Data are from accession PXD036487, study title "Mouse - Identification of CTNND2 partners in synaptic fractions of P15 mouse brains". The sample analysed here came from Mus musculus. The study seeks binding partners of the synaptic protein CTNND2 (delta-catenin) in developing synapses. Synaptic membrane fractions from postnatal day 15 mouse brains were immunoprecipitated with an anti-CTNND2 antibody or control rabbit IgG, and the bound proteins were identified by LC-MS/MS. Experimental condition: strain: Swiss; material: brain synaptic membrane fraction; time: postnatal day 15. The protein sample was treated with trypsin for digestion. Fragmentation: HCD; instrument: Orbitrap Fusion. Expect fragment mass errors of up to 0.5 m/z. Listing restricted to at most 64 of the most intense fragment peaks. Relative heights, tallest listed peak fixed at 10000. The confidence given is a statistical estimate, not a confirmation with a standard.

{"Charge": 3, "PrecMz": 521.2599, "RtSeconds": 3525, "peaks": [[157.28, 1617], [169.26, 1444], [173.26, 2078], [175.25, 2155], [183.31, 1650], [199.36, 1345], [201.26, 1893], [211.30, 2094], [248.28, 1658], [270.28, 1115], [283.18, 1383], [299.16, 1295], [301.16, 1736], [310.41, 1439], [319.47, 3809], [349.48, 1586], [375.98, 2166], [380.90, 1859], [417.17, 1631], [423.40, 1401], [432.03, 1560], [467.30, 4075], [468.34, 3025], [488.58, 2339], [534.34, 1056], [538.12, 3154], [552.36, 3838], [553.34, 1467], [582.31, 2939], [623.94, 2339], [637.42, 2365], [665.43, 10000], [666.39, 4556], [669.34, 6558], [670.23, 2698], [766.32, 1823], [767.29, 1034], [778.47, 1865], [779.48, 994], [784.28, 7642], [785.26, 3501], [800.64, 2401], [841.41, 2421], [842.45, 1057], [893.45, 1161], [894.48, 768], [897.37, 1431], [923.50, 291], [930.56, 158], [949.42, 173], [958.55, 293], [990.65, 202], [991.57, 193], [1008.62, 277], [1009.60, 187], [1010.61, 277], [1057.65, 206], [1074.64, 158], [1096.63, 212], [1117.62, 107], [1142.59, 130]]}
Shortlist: {"FRTFLLDSDYER": 0.99}
Chemical formula: C71H104N18O22; Protein match: Myotubularin-related protein 5 (Sbf1, Q6ZPE2); Residues: 1520-1531; Observed mass: 1560.758 Da
Peak identities: 175.25 -> y1, 467.30 -> y3, 582.31 -> y4, 669.34 -> y5, 784.28 -> y6, 897.37 -> y7, 1010.61 -> y8, 552.36 -> b4, 665.43 -> b5, 778.47 -> b6, 893.45 -> b7, 766.32 -> y6-H2O, 534.34 -> b4-H2O, 380.90 -> b6-H2O 2+, 637.42 -> a5, 553.34 -> b4 iso1, 666.39 -> b5 iso1, 670.23 -> y5 iso1, 767.29 -> y6-H2O iso1, 779.48 -> b6 iso1, 785.26 -> y6 iso1, 894.48 -> b7 iso1